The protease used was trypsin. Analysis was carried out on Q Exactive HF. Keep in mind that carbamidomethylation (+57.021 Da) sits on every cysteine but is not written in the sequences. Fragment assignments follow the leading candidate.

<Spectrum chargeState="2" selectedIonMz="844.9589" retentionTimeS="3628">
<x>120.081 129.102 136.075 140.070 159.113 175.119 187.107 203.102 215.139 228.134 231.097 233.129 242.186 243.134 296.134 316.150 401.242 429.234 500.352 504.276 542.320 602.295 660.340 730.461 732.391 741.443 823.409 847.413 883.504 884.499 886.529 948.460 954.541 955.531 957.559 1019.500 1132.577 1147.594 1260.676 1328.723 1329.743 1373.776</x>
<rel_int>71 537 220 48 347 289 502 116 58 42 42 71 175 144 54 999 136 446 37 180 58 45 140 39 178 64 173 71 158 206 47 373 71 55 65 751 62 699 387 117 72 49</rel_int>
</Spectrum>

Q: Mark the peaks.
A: 159.113 a2 | 175.119 y1 | 187.107 b2 | 215.139 int(EI-28) | 242.186 int(LK) | 243.134 int(EI) | 316.150 b3 | 401.242 a4 | 429.234 b4 | 504.276 y4 | 542.320 b5 | 732.391 y6 | 741.443 b7 | 847.413 y7 | 948.460 y8 | 1019.500 y9 | 1147.594 y10 | 1260.676 y11

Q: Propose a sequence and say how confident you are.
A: SVEILKATDIDESIR
Certainty: 99%
Likely interfering peptide: TGHGIGVSVHEEPYIAPGNDLVLR (3+, m/z 844.11): 296.134 b3 | 500.352 y4 | 883.504 y8 | 954.541 y9